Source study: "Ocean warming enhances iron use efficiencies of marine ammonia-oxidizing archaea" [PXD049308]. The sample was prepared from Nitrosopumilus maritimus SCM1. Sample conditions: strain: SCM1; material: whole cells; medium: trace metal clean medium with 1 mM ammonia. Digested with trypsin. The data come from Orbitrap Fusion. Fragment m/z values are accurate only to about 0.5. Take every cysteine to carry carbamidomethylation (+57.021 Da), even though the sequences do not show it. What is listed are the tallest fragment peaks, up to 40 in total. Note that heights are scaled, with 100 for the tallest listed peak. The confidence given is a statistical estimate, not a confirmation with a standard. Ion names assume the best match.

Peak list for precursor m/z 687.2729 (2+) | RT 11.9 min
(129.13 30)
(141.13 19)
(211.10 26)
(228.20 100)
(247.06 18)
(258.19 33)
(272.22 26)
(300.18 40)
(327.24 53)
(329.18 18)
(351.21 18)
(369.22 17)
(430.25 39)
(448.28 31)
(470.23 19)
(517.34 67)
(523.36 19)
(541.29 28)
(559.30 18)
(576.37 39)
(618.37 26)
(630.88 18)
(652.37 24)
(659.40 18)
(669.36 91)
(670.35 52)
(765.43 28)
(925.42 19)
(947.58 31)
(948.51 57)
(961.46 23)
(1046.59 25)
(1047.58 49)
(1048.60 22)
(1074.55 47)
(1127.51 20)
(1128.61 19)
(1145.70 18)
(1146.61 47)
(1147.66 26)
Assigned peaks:
y1-H2O+	129.13
b2+	247.06
y5+	517.34
y6+	618.37
y7+	765.43
y8+	925.42
y10+	1127.51
Best candidate: MDDSCFTPSDAK
P(correct): 90%
Mods: only the fixed ones
Chemical formula: C55H84N14O23S2
Calculated mass: 1372.5275 Da
Explained intensity: 16%
Backbone bonds with an ion: 5 of 11
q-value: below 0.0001
Protein: Fibronectin type III domain protein (Nmar_1040, A9A3K4)